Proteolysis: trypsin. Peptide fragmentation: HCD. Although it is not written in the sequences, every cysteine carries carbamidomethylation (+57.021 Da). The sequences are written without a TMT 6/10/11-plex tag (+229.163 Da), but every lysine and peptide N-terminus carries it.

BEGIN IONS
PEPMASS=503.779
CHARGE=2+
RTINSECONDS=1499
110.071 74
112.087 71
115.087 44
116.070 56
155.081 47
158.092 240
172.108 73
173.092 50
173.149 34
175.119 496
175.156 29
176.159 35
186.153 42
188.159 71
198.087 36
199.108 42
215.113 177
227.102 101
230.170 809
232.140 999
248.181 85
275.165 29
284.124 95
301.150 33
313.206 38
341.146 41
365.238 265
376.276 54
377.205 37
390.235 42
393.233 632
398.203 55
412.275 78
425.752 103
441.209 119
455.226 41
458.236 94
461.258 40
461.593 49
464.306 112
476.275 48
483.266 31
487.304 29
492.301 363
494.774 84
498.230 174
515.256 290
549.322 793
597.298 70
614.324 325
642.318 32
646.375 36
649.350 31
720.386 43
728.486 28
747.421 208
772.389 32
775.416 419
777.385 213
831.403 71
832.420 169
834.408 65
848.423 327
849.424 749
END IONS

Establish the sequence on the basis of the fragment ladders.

The precursor has m/z 503.779 and charge 2+, which gives a neutral mass of 1005.543 Da.

y series (read from the C-terminus; start 19.018, water plus a proton):
y1 175.119: +156.101 = R
y2 232.140: +57.021 = G
y4 458.236: +226.096 = a gap that could be E + P
y5 515.256: +57.020 = G
y6 614.324: +99.068 = V
Mass difference, last y ion to MH+: 392.23 = Y with the terminal +229.16

b-ion series, N-terminus onward, starting at 1.007 (a proton):
b1 393.233: +392.226 = Y with the terminal +229.16
b2 492.301: +99.068 = V
b3 549.322: +57.021 = G
b4 646.375: +97.053 = P
b5 775.416: +129.041 = E
MH+ - H2O - last b ion: 213.12 = a gap that could be G + R, or N + V

The match is the peptide YVGPEGR. Its calculated mass is 1005.545 Da.

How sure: very high
Labelled peaks: 112.087 [immonium R-17], 155.081 [internal GP], 158.092 [y1-17], 175.119 [y1], 199.108 [internal PE-28], 215.113 [y2-17], 227.102 [internal PE], 230.170 [whole tag], 232.140 [y2], 284.124 [internal GPE], 341.146 [internal GPEG], 365.238 [a1], 393.233 [b1], 441.209 [y4-17], 458.236 [y4], 464.306 [a2], 492.301 [b2], 494.774 [parent-18^2], 498.230 [y5-17], 515.256 [y5], 549.322 [b3], 597.298 [y6-17], 614.324 [y6], 646.375 [b4], 747.421 [a5], 775.416 [b5]